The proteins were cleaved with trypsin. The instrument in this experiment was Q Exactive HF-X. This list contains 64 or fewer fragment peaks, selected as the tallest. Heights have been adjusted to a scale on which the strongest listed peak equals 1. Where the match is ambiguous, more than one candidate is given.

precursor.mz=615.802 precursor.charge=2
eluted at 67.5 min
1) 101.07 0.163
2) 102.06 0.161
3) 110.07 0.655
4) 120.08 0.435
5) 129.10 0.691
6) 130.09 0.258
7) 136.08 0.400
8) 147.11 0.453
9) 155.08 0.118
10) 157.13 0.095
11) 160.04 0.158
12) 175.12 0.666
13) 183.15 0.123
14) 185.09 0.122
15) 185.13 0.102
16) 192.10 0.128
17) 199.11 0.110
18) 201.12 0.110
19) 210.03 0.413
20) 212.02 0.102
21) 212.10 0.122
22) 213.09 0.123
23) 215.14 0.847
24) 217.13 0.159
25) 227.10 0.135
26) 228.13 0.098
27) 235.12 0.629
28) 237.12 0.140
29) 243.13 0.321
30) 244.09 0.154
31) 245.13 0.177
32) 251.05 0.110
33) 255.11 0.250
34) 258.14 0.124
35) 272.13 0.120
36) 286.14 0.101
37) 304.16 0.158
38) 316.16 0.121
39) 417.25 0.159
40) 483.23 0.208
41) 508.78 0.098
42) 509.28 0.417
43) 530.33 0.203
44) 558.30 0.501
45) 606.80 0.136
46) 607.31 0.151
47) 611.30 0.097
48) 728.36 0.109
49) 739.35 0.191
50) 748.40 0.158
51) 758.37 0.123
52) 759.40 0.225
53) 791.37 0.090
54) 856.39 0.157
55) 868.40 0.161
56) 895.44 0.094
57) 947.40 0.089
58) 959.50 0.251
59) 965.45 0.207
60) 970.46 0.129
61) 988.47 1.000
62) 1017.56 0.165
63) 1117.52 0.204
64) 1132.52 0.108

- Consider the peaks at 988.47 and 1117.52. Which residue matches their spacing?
  It works out to 129.05, which fits glutamate (E) (residue mass 129.04).

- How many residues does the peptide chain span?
  The peptide is 11 residues long.

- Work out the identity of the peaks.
  175.12 = y1+, 304.16 = y2+, 417.25 = y3+, 530.33 = y4+, 759.40 = y6+, 988.47 = y9+, 1117.52 = y10+, 243.13 = b2+, 970.46 = y9-H2O+, 215.14 = a2+, 606.80 = precursor-H2O++, 244.09 = internal EGG, 102.06 = E immonium

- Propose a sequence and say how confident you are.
  LEGGDNDLLER (high)